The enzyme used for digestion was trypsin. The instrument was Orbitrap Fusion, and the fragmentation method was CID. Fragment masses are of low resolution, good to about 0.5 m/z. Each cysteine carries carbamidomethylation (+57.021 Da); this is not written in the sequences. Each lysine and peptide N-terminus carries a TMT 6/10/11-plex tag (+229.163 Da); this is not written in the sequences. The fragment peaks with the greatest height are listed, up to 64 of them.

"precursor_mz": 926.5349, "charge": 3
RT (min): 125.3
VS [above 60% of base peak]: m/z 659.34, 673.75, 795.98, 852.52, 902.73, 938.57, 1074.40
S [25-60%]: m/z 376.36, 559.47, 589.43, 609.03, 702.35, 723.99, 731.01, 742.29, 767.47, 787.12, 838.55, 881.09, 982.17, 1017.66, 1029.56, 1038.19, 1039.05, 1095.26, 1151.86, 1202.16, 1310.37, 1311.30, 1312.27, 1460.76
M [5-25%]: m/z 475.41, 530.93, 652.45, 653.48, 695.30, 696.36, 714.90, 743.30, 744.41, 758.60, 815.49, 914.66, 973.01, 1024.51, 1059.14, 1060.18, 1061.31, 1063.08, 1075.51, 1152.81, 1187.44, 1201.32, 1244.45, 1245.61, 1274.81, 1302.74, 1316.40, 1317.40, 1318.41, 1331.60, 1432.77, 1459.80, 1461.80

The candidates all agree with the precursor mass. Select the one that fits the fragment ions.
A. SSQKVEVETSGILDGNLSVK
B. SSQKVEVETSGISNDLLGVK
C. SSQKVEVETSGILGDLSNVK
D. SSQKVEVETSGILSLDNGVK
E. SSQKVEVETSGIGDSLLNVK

Answer: E (SSQKVEVETSGIGDSLLNVK). Matched b and y ions per candidate: 16 for A, 17 for B, 18 for C, 16 for D and 26 for E.

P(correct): 0.99
Marked peaks: b_11(2+) (795.98), b_12(2+) (852.52), b_8(2+) (673.75), b_14(2+) (938.57), y_8 (1074.40), y_6 (902.73), y_4 (702.35), b_17(2+) (1095.26), b_15(2+) (982.17), b_6(2+) (559.47), b_11-H2O(2+) (787.12), y_3 (589.43), b_13(2+) (881.09), b_9(2+) (723.99), y_7 (1017.66), b_16(2+) (1039.05), b_19(2+) (1202.16), b_7(2+) (609.03), b_10(2+) (767.47), y_1 (376.36), b_10-H2O(2+) (758.60), b_15-H2O(2+) (973.01), y_8 iso1 (1075.51), y_5 (815.49), y_2 (475.41), y_12 (1432.77)